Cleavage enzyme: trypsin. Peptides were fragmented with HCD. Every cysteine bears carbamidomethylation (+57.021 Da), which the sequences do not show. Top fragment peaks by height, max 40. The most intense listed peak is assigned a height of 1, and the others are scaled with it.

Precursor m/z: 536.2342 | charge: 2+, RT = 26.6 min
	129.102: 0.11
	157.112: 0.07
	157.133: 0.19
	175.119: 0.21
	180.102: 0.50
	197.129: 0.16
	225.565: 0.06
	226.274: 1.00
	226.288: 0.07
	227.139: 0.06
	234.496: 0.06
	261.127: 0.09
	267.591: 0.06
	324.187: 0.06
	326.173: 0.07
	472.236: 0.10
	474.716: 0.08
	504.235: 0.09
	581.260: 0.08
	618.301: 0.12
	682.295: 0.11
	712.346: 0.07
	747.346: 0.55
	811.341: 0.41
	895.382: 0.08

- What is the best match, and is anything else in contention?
  LM[Oxidation]ETCM[Oxidation]VR
Posterior probability: 99%

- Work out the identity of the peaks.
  {"y1": 175.119, "b2-CH4SO": 197.129, "b2": 261.127, "b3-CH4SO": 326.173, "parent-CH4SO++": 504.235, "y4": 581.260, "y5-CH4SO": 618.301, "y5": 682.295, "y6-CH4SO": 747.346, "y6": 811.341}

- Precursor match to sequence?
  The error is -1.9 ppm, given a calculated m/z of 536.2352.

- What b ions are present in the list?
  b2.

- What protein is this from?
  Uncharacterized protein (CHLRE_10g421300v5, A0A2K3D970, Chlamydomonas reinhardtii), residues 177 to 184.